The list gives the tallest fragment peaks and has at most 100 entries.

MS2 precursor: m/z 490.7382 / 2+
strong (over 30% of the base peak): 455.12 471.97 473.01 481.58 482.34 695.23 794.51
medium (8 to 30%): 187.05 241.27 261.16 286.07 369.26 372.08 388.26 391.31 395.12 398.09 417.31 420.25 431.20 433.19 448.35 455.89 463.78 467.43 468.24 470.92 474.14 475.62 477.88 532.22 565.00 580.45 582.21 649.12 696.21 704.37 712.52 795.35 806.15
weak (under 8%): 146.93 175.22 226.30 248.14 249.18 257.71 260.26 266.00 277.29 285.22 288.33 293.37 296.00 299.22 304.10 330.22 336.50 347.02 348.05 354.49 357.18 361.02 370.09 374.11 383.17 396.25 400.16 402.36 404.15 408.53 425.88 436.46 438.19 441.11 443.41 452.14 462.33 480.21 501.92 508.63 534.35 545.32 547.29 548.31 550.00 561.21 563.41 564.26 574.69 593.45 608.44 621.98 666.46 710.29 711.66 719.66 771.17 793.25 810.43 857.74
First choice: GEVDYELR (very high)
PTMs: none
Elemental formula: C42H65N11O16
Calculated mass: 979.4611 Da
Error: +0.8 ppm
Bond coverage: 5 of 7
Organism: Ceratopteris richardii
Measured neutral mass: 979.462 Da
Residues the ladder does not order: G1-E2, E6-L7
Ions assigned:
- 175.22: y1
- 187.05: b2
- 286.07: b3
- 383.17: b4-H2O
- 400.16: y3-NH3
- 417.31: y3
- 481.58: prec-H2O++
- 564.26: b5
- 580.45: y4
- 695.23: y5
- 696.21: y5 isotope
- 794.51: y6
- 795.35: y6 isotope
- 806.15: b7

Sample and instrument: Taxon: Ceratopteris richardii. Frozen fronds powdered, extracted in Tris/NaCl/NP40 buffer, fractionated by SEC (BioSep SEC-s4000), SP3 bead digestion with trypsin, C18 desalting, Orbitrap Fusion data-dependent CID, 75 min gradient. Digested with trypsin. The data come from Orbitrap Fusion. Fragments were measured at unit resolution, so match them within 0.5 m/z.